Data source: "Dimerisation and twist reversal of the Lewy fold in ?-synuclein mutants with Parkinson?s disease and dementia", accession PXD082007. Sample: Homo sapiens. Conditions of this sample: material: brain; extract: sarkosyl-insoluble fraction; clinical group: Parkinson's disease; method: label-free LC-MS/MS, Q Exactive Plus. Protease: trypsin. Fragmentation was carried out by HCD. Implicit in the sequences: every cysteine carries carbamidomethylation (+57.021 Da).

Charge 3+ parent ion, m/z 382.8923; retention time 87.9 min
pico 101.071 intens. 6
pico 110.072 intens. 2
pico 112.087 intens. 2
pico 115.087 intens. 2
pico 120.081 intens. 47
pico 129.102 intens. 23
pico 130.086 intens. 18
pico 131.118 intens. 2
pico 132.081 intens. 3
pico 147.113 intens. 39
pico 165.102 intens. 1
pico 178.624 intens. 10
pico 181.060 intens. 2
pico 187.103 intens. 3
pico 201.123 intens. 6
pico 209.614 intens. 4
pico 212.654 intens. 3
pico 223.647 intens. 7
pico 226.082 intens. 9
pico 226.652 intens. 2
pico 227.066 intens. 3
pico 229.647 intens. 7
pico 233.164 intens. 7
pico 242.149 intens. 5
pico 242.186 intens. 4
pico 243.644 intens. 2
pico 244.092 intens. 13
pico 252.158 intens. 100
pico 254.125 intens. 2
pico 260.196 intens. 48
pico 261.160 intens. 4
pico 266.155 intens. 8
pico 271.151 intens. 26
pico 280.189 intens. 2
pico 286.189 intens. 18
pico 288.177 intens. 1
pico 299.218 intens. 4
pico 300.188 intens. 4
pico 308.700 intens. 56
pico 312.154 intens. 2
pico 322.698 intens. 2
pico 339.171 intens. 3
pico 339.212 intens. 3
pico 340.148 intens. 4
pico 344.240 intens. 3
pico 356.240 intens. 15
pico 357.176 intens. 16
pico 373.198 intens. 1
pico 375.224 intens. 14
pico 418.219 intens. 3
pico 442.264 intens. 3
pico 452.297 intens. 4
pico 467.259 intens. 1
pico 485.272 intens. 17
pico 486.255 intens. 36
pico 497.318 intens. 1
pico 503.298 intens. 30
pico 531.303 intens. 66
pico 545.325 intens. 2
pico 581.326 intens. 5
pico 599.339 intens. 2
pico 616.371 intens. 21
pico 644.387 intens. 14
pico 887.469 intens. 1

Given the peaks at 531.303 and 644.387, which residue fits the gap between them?
The step is 113.084; leucine or isoleucine (L/I) has residue mass 113.084 and matches it.

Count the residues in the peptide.
Its length is 10 residues.

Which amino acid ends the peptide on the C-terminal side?
That is lysine (K).

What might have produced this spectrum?
GGRIFLQDIK [secure]

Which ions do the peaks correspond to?
b5+: 531.303
y2+: 260.196
immonium F: 120.081
y1+: 147.113
y4-NH3+: 486.255
b3+: 271.151
y1-H2O+: 129.102
y5+: 616.371
y1-NH3+: 130.086
y4-H2O+: 485.272
LQD internal: 357.176
b6+: 644.387
y3+: 375.224
QD internal: 244.092
b5++: 266.155
IF-CO internal: 233.164
immonium Q: 101.071
LQ internal: 242.149
y2-H2O+: 242.186
IF internal: 261.160
y9++: 545.325
y5-NH3+: 599.339
b6++: 322.698
immonium R-NH3: 112.087
b3-NH3+: 254.125
b8+: 887.469